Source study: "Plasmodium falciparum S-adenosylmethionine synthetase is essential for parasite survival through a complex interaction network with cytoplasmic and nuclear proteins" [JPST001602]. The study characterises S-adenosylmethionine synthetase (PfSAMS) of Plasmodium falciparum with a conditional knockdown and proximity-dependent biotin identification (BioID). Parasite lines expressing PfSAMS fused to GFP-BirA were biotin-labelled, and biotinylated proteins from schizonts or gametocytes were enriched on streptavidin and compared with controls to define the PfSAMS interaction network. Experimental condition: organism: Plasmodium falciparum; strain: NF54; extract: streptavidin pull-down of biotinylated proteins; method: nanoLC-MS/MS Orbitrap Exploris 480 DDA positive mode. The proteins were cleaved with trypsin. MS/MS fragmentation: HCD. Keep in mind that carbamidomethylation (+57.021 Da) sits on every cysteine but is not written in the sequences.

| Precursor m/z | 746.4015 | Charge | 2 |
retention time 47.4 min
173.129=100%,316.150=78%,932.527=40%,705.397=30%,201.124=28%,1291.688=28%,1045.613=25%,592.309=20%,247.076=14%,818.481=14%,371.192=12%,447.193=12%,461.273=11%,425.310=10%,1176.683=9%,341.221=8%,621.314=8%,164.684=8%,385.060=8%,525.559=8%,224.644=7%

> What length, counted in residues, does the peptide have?
13 amino acid residues.

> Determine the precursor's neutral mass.
Multiplying (m/z − 1.00728) by 2 gives a neutral mass of 1490.788 Da.

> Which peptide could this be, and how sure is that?
SIDMINILMNSLK, 0.99

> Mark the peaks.
173.129: a2, 316.150: b3, 932.527: y8, 705.397: y6, 201.124: b2, 1291.688: y11, 1045.613: y9, 592.309: y5, 247.076: internal DM, 818.481: y7, 447.193: b4, 461.273: y4, 341.221: internal INI

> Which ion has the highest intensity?
At m/z 173.129 the ion is a2, which denotes the first 2 residues (SI), charge 1+, minus CO.